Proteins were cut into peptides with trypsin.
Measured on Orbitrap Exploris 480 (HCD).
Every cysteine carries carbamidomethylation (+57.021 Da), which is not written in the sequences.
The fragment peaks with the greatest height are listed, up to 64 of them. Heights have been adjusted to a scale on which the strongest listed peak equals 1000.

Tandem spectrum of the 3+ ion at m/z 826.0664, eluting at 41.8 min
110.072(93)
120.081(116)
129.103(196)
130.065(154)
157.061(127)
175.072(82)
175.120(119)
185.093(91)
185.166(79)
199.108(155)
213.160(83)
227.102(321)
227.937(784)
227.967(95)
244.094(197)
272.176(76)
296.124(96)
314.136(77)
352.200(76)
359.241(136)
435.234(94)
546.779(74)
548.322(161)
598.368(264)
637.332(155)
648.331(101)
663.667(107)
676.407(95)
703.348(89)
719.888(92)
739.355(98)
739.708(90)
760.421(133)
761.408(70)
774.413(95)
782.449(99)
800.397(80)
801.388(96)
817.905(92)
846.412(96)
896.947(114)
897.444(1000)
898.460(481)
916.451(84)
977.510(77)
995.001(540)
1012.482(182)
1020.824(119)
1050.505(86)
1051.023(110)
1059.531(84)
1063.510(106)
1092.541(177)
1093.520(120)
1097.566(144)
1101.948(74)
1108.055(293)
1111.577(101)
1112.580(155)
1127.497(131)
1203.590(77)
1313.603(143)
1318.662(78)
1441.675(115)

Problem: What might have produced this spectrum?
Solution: SSSPEPVTHLKWDDPYYDIAR (99%)

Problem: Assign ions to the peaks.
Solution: 175.12 (y1), 359.24 (y3), 637.33 (y5), 800.40 (y6), 897.44 (y7), 1012.48 (y8), 1127.50 (y9), 1313.60 (y10), 1441.68 (y11), 846.41 (y13 2+), 896.95 (y14 2+), 995.00 (y16 2+), 1059.53 (y17 2+), 1108.06 (y18 2+), 175.07 (b2), 1050.51 (y17-H2O 2+), 1051.02 (y17-NH3 2+), 157.06 (b2-H2O), 244.09 (b3-H2O), 296.12 (internal SPE-H2O), 314.14 (internal SPE), 352.20 (internal THL), 435.23 (internal PVTH), 548.32 (internal PVTHL), 110.07 (immonium H)